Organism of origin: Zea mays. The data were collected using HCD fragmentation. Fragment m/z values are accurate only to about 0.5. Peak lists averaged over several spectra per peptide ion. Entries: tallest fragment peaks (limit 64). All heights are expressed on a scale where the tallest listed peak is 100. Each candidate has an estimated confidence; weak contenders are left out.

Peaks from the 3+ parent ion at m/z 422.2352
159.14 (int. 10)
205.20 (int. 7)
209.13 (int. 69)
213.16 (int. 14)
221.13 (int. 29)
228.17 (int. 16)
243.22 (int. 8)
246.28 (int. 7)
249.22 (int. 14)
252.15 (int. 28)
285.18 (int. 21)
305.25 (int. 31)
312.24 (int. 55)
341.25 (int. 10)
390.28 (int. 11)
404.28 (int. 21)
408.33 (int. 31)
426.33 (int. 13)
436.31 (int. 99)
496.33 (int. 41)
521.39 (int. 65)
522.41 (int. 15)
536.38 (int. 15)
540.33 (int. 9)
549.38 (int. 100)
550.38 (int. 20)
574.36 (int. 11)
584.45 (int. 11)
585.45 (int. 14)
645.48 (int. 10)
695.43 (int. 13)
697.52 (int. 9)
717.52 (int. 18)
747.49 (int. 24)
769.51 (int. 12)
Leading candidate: HAIGGLYGAIHR
P(correct): 99%
Modifications: none
Molecular formula: C57H89N19O14
Theoretical neutral mass: 1263.6836 Da
Matched intensity: 52%
Assigned peaks: b(6)+ at 549.38 | b(5)+ at 436.31 | b(2)+ at 209.13 | y(2)+ at 312.24 | y(4)+ at 496.33 | y(3)-NH3+ or a(5)+ at 408.33 | b(6)+ M+1 at 550.38 | y(5)-NH3+ at 536.38 | y(3)++ at 213.16 | b(8)+ at 769.51